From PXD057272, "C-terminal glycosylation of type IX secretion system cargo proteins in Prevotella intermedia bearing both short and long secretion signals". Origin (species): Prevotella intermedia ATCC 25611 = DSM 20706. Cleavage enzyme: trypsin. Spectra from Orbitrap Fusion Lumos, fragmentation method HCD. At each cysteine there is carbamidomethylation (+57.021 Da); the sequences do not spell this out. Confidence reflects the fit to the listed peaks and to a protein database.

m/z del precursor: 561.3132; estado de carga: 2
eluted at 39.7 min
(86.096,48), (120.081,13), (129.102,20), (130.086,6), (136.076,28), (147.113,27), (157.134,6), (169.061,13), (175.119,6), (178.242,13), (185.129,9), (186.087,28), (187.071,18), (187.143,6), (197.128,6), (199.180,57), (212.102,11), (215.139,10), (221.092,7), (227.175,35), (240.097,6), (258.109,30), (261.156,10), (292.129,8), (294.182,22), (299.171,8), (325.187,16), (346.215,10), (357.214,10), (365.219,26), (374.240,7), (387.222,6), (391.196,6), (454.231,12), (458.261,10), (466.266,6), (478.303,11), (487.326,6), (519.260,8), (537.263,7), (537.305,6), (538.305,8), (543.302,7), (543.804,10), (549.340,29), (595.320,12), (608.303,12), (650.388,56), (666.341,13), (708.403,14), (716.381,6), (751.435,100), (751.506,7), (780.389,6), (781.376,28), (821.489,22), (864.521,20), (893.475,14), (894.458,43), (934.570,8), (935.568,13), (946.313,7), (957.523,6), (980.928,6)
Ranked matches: {"EGALTTAIAFK": "99%"}
Calculated mass: 1120.6128 Da | Precursor error: -0.9 ppm | Bond coverage: 9 of 10 | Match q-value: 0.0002 | Neutral mass: 1120.612 Da | Residues whose order the peaks leave open: E1-G2
What each peak is: Imm-L/I 86.096 | Imm-F 120.081 | y_1-H2O 129.102 | y_1-NH3 130.086 | y_1 147.113 | internal AL-CO 157.134 | b_2-H2O 169.061 | internal AL 185.129 | b_2 187.071 | internal LT-CO 187.143 | internal LT-H2O 197.128 | internal LT 215.139 | b_3-H2O 240.097 | b_3 258.109 | y_2 294.182 | internal TAIA 357.214 | y_3 365.219 | internal ALTT 387.222 | b_5-H2O 454.231 | y_4 478.303 | y_5 549.340 | y_6 650.388 | y_7 751.435 | y_8 864.521